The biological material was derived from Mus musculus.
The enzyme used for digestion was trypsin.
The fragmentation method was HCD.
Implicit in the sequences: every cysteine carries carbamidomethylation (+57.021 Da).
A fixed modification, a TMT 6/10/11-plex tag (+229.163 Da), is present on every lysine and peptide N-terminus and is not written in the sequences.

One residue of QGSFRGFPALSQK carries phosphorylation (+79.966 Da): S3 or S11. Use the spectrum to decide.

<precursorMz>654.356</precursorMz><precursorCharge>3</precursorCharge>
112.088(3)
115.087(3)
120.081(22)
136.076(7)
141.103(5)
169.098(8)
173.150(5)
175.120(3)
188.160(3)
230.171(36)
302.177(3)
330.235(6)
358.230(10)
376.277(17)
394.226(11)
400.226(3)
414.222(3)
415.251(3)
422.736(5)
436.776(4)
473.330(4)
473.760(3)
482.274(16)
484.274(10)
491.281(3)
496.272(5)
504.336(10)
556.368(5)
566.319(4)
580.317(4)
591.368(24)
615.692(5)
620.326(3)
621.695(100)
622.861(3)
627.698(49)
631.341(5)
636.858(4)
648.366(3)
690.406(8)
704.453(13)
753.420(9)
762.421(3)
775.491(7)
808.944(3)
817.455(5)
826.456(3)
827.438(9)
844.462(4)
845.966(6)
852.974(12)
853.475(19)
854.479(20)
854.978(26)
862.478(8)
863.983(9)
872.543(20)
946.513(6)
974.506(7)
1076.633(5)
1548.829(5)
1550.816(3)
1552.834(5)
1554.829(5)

QGS[+79.9663]FRGFPALSQK, with S3 as the site. Looking at y3 at 591.368, y4 at 704.453 and y6 at 872.543, the match is with S3, not with S11.

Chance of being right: 99%
Peaks accounted for: 112.09 -> imm R-NH3; 120.08 -> imm F; 141.10 -> int(PA-CO); 169.10 -> int(PA); 230.17 -> whole tag; 330.24 -> a1; 358.23 -> b1; 376.28 -> y1; 394.23 -> b5-H3PO4 2+; 415.25 -> b2; 422.74 -> b6-H3PO4 2+; 436.78 -> y6 2+; 484.27 -> b3-H3PO4; 496.27 -> b7-H3PO4 2+; 504.34 -> y2; 580.32 -> b9-H3PO4 2+; 591.37 -> y3; 621.70 -> prec-H3PO4 3+; 631.34 -> b4-H3PO4; 636.86 -> b10-H3PO4 2+; 690.41 -> y10 2+; 704.45 -> y4; 753.42 -> y12-H3PO4 2+; 775.49 -> y5; 844.46 -> b6-H3PO4; 872.54 -> y6; 1076.63 -> y8